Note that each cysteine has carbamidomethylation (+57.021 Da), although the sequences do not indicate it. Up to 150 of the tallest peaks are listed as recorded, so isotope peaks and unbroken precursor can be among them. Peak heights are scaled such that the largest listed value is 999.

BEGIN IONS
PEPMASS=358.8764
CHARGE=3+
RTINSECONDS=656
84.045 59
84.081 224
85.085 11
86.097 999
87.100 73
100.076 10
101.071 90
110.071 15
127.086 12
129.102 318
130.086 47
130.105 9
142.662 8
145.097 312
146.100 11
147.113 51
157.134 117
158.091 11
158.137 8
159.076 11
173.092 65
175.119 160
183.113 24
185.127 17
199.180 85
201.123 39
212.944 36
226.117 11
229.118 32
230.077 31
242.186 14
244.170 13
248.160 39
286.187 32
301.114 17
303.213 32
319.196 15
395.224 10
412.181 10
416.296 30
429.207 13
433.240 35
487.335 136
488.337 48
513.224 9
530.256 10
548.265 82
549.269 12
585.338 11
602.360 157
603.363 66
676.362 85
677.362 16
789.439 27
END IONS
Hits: {"TAIIKDNATK": "99%"}
Monoisotopic mass: 1073.6081 Da | Mass error: -0.7 ppm | Intensity explained: 70% | Cleavages seen: 8 of 9 | From protein: Small ribosomal subunit protein uS15 (rpsO, N0BCP3) | Precursor neutral mass: 1073.607 Da
Fragment ions: 84.08 = immonium K-NH3, 85.09 = immonium K-NH3 M+1, 86.10 = immonium L/I, 87.10 = immonium L/I M+1, 129.10 = y1-H2O, 130.09 = y1-NH3, 130.11 = y1-H2O M+1, 145.10 = a2, 146.10 = a2 M+1, 147.11 = y1, 157.13 = int. AI-CO, 158.14 = int. AI-CO M+1, 173.09 = b2, 185.13 = int. AI, 230.08 = int. DN, 242.19 = int. IK, 248.16 = y2, 301.11 = int. DNA, 319.20 = y3, 395.22 = y7^2+, 429.21 = int. KDNA, 433.24 = y4, 530.26 = y5-H2O, 548.27 = y5, 549.27 = y5 M+1, 676.36 = y6, 677.36 = y6 M+1, 789.44 = y7

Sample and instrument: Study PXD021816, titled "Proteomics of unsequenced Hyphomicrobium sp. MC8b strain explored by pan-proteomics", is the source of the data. Taxonomy: Hyphomicrobium sp. MC8b. The protease here was trypsin. Measurements were performed with Q Exactive HF as the instrument.